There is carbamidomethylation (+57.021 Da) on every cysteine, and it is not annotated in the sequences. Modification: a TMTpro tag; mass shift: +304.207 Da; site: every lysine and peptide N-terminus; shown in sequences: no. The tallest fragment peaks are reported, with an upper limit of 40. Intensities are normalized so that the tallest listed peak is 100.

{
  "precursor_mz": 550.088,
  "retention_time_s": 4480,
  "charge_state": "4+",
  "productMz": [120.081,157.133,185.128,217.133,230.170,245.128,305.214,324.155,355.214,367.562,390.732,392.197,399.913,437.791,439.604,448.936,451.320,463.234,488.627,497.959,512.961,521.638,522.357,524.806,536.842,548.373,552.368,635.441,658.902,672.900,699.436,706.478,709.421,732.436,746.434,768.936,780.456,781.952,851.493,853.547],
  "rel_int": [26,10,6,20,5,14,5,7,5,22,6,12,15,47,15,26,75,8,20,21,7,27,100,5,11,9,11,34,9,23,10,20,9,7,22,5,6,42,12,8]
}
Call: KHPEPFFALAK [0.99]
Modifications: only the fixed ones
Formula: C87[13C]21H168N18[15N]6O23
Monoisotopic mass: 2196.3241 Da
Protein: NAD-dependent protein deacetylase sirtuin-2 (Sirt2, Q8VDQ8)
Protein's organism: Mus musculus
Order not fixed by the main ion series: K1-H2, P3-E4
Marked peaks:
y1: 451.320
y2: 522.357
y3: 635.441
y4: 706.478
y5: 853.547
b2^2+: 437.791
b4^3+: 367.562
b5^3+: 399.913
b6^2+: 672.900
b6^3+: 448.936
b7^2+: 746.434
b7^3+: 497.959
b8^2+: 781.952
b8^3+: 521.638
int(AL-CO): 157.133
int(AL): 185.128
int(PF-CO): 217.133
int(PF): 245.128
int(PEP): 324.155
int(PFF): 392.197
int(PFFA): 463.234
Imm-F: 120.081
cleaved tag: 305.214

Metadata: This sample is of Mus musculus origin. Sample conditions: extract: streptavidin-enriched biotinylated proteins; fraction: fraction 11. The protein sample was treated with trypsin for digestion. Spectra were acquired by HCD fragmentation.